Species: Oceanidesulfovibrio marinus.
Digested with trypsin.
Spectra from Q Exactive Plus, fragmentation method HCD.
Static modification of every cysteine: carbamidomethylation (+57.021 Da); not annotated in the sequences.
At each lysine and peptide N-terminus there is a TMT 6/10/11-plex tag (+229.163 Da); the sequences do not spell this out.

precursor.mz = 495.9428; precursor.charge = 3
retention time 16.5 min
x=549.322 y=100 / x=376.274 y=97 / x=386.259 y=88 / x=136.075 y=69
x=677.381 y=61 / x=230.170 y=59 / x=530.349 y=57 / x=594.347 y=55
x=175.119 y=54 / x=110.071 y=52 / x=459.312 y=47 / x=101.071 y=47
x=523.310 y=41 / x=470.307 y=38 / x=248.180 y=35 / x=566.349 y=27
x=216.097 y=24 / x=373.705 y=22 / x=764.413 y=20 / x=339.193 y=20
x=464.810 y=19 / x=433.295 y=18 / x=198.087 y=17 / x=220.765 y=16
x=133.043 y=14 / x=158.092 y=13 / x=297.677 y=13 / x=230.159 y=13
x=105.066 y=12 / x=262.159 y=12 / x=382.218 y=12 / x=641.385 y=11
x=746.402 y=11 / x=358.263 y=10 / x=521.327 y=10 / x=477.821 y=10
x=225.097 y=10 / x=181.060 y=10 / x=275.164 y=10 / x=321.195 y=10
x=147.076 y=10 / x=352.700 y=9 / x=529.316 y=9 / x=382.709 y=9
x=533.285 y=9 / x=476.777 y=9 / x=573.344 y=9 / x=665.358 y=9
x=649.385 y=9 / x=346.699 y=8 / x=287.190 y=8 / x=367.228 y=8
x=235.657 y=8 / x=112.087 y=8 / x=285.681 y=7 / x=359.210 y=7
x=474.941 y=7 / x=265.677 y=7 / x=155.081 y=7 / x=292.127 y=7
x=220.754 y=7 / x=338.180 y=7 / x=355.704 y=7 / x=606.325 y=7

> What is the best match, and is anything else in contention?
* GVYQSQAM(+15.99)K (0.99)

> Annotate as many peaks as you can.
imm. Q: 101.07
imm. Y: 136.08
int QS-18: 198.09
int QS: 216.10
y2-64^2+: 230.16
intact tag: 230.17
y2^2+: 262.16
y3-64^2+: 265.68
b1: 287.19
int YQ: 292.13
y3^2+: 297.68
a2: 358.26
y1: 376.27
b2: 386.26
y2-64: 459.31
a3: 521.33
y2: 523.31
y3-64: 530.35
b3: 549.32
y3: 594.35
a4: 649.39
b4: 677.38
b5-18: 746.40
b5: 764.41

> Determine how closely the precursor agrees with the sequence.
m/z calculated: 495.9427. Resulting error: +0.2 ppm.

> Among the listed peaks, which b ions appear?
b1, b2, b3, b4 and b5.